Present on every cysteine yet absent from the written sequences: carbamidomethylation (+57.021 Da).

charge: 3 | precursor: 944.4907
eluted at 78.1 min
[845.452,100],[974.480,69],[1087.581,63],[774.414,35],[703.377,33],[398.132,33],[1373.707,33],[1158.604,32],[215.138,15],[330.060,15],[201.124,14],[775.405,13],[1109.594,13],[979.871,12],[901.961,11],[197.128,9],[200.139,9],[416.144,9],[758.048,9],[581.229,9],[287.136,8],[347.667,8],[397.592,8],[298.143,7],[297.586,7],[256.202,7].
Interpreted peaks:
845.45	y8
1087.58	y10
774.41	y7
703.38	y6
398.13	b4-H2O
1373.71	y13
215.14	int TL
201.12	int VT
197.13	int TL-H2O
416.14	b4
287.14	y2-NH3
Best match: EGNDVTLFAVGKQVNTALEAAAQLSER
How sure: highly likely, 90%
Modified residues: none; Theoretical neutral mass: 2830.4461 Da; Bond coverage: 6 of 26; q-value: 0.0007; Stretches of unproven order: E1-D4, V5-V14, N15-A17, L18-E19, A22-R27

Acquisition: Proteomics-type runs of Bacillus samples. Sample details: organism: Bacillus sp. The digestion used trypsin.